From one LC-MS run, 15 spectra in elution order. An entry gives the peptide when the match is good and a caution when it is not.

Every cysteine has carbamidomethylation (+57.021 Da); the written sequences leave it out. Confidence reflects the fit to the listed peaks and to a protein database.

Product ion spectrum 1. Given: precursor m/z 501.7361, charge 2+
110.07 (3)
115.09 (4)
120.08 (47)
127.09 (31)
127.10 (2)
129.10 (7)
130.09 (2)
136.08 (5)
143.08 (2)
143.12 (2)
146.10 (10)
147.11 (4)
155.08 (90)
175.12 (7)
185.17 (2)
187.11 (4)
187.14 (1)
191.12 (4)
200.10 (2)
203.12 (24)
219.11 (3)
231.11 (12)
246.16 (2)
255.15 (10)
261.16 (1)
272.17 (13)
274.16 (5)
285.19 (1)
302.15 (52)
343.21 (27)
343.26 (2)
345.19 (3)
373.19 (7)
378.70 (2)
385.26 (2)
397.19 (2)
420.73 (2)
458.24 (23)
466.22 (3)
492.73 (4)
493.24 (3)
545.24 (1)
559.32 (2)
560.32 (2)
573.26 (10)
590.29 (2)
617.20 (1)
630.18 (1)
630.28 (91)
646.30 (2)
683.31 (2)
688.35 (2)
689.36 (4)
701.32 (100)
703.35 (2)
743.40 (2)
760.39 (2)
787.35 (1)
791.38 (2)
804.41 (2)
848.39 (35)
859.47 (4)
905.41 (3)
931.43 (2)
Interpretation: no reliable match

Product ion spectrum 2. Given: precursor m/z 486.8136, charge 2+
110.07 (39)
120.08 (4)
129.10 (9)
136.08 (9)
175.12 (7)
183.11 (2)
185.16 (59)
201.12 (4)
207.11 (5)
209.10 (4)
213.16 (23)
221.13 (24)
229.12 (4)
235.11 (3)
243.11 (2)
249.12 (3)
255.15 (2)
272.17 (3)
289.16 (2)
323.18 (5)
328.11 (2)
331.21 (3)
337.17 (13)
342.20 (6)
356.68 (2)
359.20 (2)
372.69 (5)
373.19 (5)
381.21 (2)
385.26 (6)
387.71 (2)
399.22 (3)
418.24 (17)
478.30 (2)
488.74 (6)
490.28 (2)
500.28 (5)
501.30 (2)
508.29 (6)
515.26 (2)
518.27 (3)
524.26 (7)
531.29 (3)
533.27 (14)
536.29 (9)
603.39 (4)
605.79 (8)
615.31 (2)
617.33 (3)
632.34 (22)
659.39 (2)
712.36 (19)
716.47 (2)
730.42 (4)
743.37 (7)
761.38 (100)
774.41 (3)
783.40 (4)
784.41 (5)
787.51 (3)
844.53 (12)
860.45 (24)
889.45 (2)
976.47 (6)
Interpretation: KGAIITTIR, 0.85
Bond coverage: 5 of 8
Order not fixed by the main ion series: I5-I8
Identified fragments:
110.07 (39) "unknown"
120.08 (4) "unknown"
129.10 (9) "unknown"
136.08 (9) "unknown"
175.12 (7) "y1"
183.11 (2) "unknown"
185.16 (59) "unknown"
201.12 (4) "unknown"
207.11 (5) "unknown"
209.10 (4) "unknown"
213.16 (23) "unknown"
221.13 (24) "unknown"
229.12 (4) "unknown"
235.11 (3) "unknown"
243.11 (2) "unknown"
249.12 (3) "unknown"
255.15 (2) "unknown"
272.17 (3) "unknown"
289.16 (2) "unknown"
323.18 (5) "unknown"
328.11 (2) "unknown"
331.21 (3) "unknown"
337.17 (13) "unknown"
342.20 (6) "unknown"
356.68 (2) "unknown"
359.20 (2) "unknown"
372.69 (5) "unknown"
373.19 (5) "unknown"
381.21 (2) "unknown"
385.26 (6) "y7-H2O++"
387.71 (2) "unknown"
399.22 (3) "unknown"
418.24 (17) "unknown"
478.30 (2) "p-NH3++"
488.74 (6) "unknown"
490.28 (2) "unknown"
500.28 (5) "unknown"
501.30 (2) "unknown"
508.29 (6) "unknown"
515.26 (2) "unknown"
518.27 (3) "unknown"
524.26 (7) "unknown"
531.29 (3) "unknown"
533.27 (14) "unknown"
536.29 (9) "unknown"
603.39 (4) "y5"
605.79 (8) "unknown"
615.31 (2) "unknown"
617.33 (3) "unknown"
632.34 (22) "unknown"
659.39 (2) "unknown"
712.36 (19) "unknown"
716.47 (2) "y6"
730.42 (4) "unknown"
743.37 (7) "unknown"
761.38 (100) "unknown"
774.41 (3) "unknown"
783.40 (4) "unknown"
784.41 (5) "unknown"
787.51 (3) "y7"
844.53 (12) "y8"
860.45 (24) "unknown"
889.45 (2) "unknown"
976.47 (6) "unknown"

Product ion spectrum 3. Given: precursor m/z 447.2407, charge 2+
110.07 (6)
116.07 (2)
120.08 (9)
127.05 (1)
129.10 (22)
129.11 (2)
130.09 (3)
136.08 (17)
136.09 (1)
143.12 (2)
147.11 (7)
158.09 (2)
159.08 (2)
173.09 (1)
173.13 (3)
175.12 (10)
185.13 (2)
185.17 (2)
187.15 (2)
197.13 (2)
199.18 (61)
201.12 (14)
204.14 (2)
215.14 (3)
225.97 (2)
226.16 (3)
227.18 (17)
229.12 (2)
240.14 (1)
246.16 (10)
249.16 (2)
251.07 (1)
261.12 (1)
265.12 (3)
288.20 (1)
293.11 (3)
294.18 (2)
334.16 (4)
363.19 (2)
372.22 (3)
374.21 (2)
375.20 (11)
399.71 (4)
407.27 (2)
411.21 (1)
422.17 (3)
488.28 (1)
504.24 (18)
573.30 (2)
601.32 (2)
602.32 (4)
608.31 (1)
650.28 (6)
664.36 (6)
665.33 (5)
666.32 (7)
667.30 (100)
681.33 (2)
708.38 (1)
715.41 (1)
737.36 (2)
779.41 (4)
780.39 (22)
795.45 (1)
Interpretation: LLYEEAR, 0.95
Bond coverage: 6 of 6
Order not fixed by the main ion series: none
Identified fragments:
110.07 (6) "unknown"
116.07 (2) "unknown"
120.08 (9) "unknown"
127.05 (1) "unknown"
129.10 (22) "unknown"
129.11 (2) "Imm-R"
130.09 (3) "unknown"
136.08 (17) "Imm-Y"
136.09 (1) "unknown"
143.12 (2) "unknown"
147.11 (7) "unknown"
158.09 (2) "y1-NH3"
159.08 (2) "unknown"
173.09 (1) "unknown"
173.13 (3) "unknown"
175.12 (10) "y1"
185.13 (2) "unknown"
185.17 (2) "unknown"
187.15 (2) "unknown"
197.13 (2) "unknown"
199.18 (61) "a2"
201.12 (14) "unknown"
204.14 (2) "unknown"
215.14 (3) "unknown"
225.97 (2) "unknown"
226.16 (3) "unknown"
227.18 (17) "b2"
229.12 (2) "unknown"
240.14 (1) "unknown"
246.16 (10) "y2"
249.16 (2) "unknown"
251.07 (1) "unknown"
261.12 (1) "unknown"
265.12 (3) "YE-CO internal"
288.20 (1) "unknown"
293.11 (3) "YE internal"
294.18 (2) "unknown"
334.16 (4) "y5++"
363.19 (2) "unknown"
372.22 (3) "unknown"
374.21 (2) "unknown"
375.20 (11) "y3"
399.71 (4) "unknown"
407.27 (2) "unknown"
411.21 (1) "unknown"
422.17 (3) "unknown"
488.28 (1) "unknown"
504.24 (18) "y4"
573.30 (2) "unknown"
601.32 (2) "unknown"
602.32 (4) "unknown"
608.31 (1) "unknown"
650.28 (6) "y5-NH3"
664.36 (6) "unknown"
665.33 (5) "unknown"
666.32 (7) "unknown"
667.30 (100) "y5"
681.33 (2) "unknown"
708.38 (1) "unknown"
715.41 (1) "unknown"
737.36 (2) "unknown"
779.41 (4) "unknown"
780.39 (22) "y6"
795.45 (1) "unknown"

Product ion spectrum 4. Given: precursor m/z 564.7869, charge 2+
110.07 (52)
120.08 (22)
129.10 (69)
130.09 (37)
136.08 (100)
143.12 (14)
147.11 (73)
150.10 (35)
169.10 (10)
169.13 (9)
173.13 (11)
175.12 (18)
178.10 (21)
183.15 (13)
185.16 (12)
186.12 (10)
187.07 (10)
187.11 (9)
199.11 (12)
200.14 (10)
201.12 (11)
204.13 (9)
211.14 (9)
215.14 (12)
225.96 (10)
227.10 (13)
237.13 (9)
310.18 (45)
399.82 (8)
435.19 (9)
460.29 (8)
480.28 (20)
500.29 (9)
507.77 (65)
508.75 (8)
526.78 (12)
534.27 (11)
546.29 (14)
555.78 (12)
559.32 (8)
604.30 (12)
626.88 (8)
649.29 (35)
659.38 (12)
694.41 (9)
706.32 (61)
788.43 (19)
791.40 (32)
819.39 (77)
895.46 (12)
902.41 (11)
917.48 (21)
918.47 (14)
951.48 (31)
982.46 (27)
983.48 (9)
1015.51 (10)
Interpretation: unassigned

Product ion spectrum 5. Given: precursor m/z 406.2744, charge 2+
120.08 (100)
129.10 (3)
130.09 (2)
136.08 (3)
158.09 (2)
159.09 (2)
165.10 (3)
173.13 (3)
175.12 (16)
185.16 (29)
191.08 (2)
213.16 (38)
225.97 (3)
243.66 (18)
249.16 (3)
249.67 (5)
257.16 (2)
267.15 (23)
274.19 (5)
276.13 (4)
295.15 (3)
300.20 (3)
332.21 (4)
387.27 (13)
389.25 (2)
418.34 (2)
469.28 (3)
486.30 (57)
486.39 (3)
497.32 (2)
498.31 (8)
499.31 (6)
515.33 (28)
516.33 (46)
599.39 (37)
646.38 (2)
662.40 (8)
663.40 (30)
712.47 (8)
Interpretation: VLLPLTR, 0.85
Bond coverage: 5 of 6
Order not fixed by the main ion series: L5-T6
Identified fragments:
120.08 (100) "unknown"
129.10 (3) "unknown"
130.09 (2) "unknown"
136.08 (3) "unknown"
158.09 (2) "y1-NH3"
159.09 (2) "unknown"
165.10 (3) "unknown"
173.13 (3) "unknown"
175.12 (16) "y1"
185.16 (29) "a2"
191.08 (2) "unknown"
213.16 (38) "b2"
225.97 (3) "unknown"
243.66 (18) "y4++"
249.16 (3) "unknown"
249.67 (5) "unknown"
257.16 (2) "unknown"
267.15 (23) "unknown"
274.19 (5) "unknown"
276.13 (4) "unknown"
295.15 (3) "unknown"
300.20 (3) "y5++"
332.21 (4) "unknown"
387.27 (13) "unknown"
389.25 (2) "y3"
418.34 (2) "unknown"
469.28 (3) "y4-NH3"
486.30 (57) "y4"
486.39 (3) "unknown"
497.32 (2) "unknown"
498.31 (8) "unknown"
499.31 (6) "unknown"
515.33 (28) "unknown"
516.33 (46) "unknown"
599.39 (37) "y5"
646.38 (2) "unknown"
662.40 (8) "unknown"
663.40 (30) "unknown"
712.47 (8) "y6"

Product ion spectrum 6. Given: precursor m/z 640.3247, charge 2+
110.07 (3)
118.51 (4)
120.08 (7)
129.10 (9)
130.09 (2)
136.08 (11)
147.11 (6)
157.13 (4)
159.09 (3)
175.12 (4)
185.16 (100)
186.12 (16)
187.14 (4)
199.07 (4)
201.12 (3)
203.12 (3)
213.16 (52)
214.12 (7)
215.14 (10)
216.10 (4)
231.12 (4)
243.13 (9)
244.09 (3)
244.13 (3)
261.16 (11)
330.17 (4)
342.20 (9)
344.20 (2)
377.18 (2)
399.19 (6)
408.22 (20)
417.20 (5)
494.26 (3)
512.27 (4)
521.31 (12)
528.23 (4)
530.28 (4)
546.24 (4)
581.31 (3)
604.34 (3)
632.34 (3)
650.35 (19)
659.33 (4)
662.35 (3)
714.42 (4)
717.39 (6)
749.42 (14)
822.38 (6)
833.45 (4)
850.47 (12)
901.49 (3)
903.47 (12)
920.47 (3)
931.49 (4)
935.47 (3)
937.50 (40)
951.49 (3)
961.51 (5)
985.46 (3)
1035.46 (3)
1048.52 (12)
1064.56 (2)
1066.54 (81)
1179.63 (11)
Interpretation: NVYWENLSVR, 0.40
Identified fragments:
110.07 (3) "unknown"
118.51 (4) "unknown"
120.08 (7) "unknown"
129.10 (9) "unknown"
130.09 (2) "unknown"
136.08 (11) "Imm-Y"
147.11 (6) "unknown"
157.13 (4) "unknown"
159.09 (3) "Imm-W"
175.12 (4) "y1"
185.16 (100) "unknown"
186.12 (16) "a2"
187.14 (4) "unknown"
199.07 (4) "unknown"
201.12 (3) "unknown"
203.12 (3) "unknown"
213.16 (52) "unknown"
214.12 (7) "b2"
215.14 (10) "unknown"
216.10 (4) "unknown"
231.12 (4) "unknown"
243.13 (9) "unknown"
244.09 (3) "unknown"
244.13 (3) "unknown"
261.16 (11) "unknown"
330.17 (4) "unknown"
342.20 (9) "unknown"
344.20 (2) "unknown"
377.18 (2) "b3"
399.19 (6) "unknown"
408.22 (20) "unknown"
417.20 (5) "unknown"
494.26 (3) "unknown"
512.27 (4) "unknown"
521.31 (12) "unknown"
528.23 (4) "unknown"
530.28 (4) "unknown"
546.24 (4) "b4-NH3"
581.31 (3) "unknown"
604.34 (3) "unknown"
632.34 (3) "unknown"
650.35 (19) "unknown"
659.33 (4) "unknown"
662.35 (3) "unknown"
714.42 (4) "unknown"
717.39 (6) "y6"
749.42 (14) "unknown"
822.38 (6) "unknown"
833.45 (4) "unknown"
850.47 (12) "unknown"
901.49 (3) "unknown"
903.47 (12) "y7"
920.47 (3) "unknown"
931.49 (4) "unknown"
935.47 (3) "unknown"
937.50 (40) "unknown"
951.49 (3) "unknown"
961.51 (5) "unknown"
985.46 (3) "unknown"
1035.46 (3) "unknown"
1048.52 (12) "y8-H2O"
1064.56 (2) "unknown"
1066.54 (81) "y8"
1179.63 (11) "unknown"

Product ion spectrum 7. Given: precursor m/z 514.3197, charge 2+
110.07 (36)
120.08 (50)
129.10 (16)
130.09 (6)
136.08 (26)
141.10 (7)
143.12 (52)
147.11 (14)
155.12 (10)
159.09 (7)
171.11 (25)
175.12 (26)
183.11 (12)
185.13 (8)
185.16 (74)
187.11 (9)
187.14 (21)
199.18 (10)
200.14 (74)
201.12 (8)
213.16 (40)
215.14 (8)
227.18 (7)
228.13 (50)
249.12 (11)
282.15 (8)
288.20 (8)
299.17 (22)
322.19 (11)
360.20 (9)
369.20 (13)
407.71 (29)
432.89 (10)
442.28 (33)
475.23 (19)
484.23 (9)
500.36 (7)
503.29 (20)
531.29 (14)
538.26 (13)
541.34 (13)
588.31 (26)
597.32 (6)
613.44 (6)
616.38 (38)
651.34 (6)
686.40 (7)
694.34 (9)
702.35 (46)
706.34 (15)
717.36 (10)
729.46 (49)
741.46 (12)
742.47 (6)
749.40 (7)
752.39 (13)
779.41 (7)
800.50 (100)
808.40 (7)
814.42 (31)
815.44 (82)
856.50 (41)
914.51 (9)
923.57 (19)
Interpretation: NLALIQSIR, 0.90
Bond coverage: 6 of 8
Order not fixed by the main ion series: N1-L2, Q6-S7
Identified fragments:
110.07 (36) "unknown"
120.08 (50) "unknown"
129.10 (16) "unknown"
130.09 (6) "unknown"
136.08 (26) "unknown"
141.10 (7) "unknown"
143.12 (52) "unknown"
147.11 (14) "unknown"
155.12 (10) "unknown"
159.09 (7) "unknown"
171.11 (25) "unknown"
175.12 (26) "y1"
183.11 (12) "unknown"
185.13 (8) "unknown"
185.16 (74) "unknown"
187.11 (9) "unknown"
187.14 (21) "unknown"
199.18 (10) "unknown"
200.14 (74) "a2"
201.12 (8) "unknown"
213.16 (40) "unknown"
215.14 (8) "unknown"
227.18 (7) "unknown"
228.13 (50) "b2"
249.12 (11) "unknown"
282.15 (8) "b3-NH3"
288.20 (8) "y2"
299.17 (22) "b3"
322.19 (11) "unknown"
360.20 (9) "unknown"
369.20 (13) "unknown"
407.71 (29) "unknown"
432.89 (10) "unknown"
442.28 (33) "unknown"
475.23 (19) "unknown"
484.23 (9) "unknown"
500.36 (7) "unknown"
503.29 (20) "y4"
531.29 (14) "unknown"
538.26 (13) "unknown"
541.34 (13) "unknown"
588.31 (26) "unknown"
597.32 (6) "unknown"
613.44 (6) "unknown"
616.38 (38) "y5"
651.34 (6) "unknown"
686.40 (7) "unknown"
694.34 (9) "unknown"
702.35 (46) "unknown"
706.34 (15) "unknown"
717.36 (10) "unknown"
729.46 (49) "y6"
741.46 (12) "unknown"
742.47 (6) "unknown"
749.40 (7) "unknown"
752.39 (13) "unknown"
779.41 (7) "unknown"
800.50 (100) "y7"
808.40 (7) "unknown"
814.42 (31) "unknown"
815.44 (82) "unknown"
856.50 (41) "unknown"
914.51 (9) "unknown"
923.57 (19) "unknown"

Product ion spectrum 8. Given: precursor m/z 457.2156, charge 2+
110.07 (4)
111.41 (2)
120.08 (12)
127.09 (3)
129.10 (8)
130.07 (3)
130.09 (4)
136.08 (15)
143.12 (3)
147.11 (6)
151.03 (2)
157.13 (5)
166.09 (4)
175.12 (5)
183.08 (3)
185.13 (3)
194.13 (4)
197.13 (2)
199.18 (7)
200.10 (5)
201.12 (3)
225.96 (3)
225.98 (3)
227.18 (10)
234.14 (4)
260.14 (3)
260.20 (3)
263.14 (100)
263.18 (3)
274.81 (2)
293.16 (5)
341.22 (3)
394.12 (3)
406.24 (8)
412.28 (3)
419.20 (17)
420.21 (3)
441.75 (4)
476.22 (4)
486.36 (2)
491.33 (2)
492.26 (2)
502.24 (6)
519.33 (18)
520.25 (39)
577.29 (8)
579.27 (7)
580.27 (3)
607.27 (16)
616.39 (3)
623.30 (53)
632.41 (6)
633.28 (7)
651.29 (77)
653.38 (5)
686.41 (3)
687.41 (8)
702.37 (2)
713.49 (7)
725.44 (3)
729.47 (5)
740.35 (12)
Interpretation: none found

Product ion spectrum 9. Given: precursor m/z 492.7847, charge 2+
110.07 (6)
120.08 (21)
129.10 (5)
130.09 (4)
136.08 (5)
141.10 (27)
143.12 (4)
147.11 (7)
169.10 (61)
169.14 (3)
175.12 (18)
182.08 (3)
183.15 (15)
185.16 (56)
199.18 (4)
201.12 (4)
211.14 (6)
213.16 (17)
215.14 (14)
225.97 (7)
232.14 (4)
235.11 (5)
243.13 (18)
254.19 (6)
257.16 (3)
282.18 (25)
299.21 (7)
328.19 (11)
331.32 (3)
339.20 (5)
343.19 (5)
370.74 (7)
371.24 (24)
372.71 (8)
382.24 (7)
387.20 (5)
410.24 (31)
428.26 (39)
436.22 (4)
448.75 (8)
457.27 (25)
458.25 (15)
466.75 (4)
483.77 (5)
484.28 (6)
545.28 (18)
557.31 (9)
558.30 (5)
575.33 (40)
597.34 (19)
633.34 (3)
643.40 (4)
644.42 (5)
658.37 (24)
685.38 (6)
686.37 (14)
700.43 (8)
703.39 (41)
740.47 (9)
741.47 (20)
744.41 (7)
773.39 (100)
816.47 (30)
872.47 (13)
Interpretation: unidentified

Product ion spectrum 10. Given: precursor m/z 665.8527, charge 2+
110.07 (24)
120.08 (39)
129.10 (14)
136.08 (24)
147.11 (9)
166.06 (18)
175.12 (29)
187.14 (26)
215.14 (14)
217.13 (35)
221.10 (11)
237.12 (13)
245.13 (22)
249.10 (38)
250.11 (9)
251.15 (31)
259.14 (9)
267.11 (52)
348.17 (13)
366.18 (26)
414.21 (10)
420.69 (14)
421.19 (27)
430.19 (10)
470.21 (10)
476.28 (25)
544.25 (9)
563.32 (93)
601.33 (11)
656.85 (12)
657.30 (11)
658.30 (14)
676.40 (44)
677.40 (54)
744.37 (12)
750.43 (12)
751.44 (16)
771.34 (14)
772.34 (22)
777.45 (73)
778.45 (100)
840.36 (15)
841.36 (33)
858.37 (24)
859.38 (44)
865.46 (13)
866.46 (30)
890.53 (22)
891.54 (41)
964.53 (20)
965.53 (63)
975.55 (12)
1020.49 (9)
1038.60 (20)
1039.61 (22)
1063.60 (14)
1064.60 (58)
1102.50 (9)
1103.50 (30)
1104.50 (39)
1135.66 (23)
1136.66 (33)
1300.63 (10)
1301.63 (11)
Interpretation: unknown
Some peaks fit a peptide that may have been co-isolated: IHYENNSPFLTISSITR (3+, m/z 664.68): 175.12 [y1], 251.15 [b2], 414.21 [b3], 476.28 [y4], 563.32 [y5], 657.30 [b5], 676.40 [y6], 771.34 [b6], 777.45 [y7], 858.37 [b7], 890.53 [y8], 1102.50 [b9]

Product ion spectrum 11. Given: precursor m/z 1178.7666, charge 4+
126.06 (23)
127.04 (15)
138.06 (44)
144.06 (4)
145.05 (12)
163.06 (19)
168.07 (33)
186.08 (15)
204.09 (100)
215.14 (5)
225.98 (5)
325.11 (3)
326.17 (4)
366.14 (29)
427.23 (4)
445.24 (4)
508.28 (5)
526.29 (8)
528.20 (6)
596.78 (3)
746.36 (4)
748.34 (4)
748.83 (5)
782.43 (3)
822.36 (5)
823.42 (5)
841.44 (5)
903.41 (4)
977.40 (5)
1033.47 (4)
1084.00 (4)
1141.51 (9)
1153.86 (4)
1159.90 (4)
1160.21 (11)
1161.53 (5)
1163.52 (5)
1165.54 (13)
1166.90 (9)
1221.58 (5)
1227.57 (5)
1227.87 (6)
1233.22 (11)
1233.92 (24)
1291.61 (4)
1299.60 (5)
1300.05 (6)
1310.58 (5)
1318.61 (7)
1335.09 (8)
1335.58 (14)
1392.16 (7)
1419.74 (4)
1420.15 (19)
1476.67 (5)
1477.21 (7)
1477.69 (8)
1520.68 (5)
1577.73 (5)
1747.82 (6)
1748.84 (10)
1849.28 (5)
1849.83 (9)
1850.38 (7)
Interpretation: no reliable match

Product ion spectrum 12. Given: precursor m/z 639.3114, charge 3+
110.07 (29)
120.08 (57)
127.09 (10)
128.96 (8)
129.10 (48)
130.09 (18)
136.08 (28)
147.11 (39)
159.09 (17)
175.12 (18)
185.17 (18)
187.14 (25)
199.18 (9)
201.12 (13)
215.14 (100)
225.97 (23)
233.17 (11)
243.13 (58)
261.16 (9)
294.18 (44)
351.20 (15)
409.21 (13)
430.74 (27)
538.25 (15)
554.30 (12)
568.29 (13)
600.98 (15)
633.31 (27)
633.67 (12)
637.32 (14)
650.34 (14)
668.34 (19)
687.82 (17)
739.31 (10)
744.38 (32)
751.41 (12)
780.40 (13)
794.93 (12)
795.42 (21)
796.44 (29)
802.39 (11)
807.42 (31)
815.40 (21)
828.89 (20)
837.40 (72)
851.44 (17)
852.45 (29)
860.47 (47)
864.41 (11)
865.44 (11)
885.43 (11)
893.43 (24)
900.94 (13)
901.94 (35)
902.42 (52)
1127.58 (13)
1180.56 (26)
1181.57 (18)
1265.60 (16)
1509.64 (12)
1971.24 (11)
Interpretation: unknown

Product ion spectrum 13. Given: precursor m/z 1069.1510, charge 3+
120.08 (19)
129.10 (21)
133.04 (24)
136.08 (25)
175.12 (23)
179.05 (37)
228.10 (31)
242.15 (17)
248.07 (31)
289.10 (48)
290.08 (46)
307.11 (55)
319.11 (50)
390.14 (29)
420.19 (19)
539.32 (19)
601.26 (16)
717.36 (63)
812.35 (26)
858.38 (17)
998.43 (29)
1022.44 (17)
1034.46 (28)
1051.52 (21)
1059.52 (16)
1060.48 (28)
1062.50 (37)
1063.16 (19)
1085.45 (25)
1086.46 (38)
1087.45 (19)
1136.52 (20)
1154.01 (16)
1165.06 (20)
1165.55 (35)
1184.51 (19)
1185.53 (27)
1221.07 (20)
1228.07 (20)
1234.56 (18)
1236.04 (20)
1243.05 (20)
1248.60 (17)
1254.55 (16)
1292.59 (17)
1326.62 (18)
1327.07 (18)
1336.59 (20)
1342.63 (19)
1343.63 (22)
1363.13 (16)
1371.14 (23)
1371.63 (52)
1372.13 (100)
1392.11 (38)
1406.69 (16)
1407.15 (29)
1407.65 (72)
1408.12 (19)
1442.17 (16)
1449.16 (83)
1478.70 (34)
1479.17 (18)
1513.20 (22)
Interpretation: unknown

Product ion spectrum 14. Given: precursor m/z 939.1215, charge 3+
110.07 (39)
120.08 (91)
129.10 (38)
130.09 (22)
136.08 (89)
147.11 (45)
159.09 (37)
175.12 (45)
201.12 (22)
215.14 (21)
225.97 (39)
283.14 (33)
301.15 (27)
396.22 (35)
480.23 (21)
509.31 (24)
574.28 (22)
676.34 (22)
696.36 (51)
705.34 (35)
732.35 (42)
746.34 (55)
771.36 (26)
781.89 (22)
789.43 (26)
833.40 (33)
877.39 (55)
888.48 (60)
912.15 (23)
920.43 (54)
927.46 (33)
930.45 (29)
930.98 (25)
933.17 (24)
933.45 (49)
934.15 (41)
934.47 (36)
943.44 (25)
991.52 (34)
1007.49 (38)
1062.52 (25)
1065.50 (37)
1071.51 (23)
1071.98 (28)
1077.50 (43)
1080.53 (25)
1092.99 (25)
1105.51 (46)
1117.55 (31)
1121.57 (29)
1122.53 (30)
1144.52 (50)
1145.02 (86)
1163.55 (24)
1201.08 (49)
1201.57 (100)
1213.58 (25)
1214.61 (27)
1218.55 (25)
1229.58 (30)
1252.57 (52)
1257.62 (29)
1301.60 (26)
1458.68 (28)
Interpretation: unassigned

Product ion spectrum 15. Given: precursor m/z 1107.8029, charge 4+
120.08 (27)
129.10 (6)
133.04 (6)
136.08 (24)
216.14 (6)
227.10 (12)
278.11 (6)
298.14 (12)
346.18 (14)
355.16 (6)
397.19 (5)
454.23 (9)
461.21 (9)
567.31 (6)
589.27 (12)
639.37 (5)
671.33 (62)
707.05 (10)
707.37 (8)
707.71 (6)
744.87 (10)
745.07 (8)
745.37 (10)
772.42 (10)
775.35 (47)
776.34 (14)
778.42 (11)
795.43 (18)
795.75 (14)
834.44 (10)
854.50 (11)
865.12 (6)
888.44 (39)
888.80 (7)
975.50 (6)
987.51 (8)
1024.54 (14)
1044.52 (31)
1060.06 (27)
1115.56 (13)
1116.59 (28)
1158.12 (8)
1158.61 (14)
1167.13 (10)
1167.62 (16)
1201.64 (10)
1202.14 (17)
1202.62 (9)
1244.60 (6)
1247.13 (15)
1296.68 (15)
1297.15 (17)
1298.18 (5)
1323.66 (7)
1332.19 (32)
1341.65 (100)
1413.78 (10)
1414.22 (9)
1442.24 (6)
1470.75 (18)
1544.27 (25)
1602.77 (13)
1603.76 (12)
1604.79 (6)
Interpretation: unassigned

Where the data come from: Sampled organism(s): Scophthalmus maximus. Recorded for this sample: material: liver lipid droplets; time: 48 hours post-injection; treatment: PBS injection (control). Protease for the digest: trypsin. Mass spectrometer Q Exactive HF, fragmentation HCD.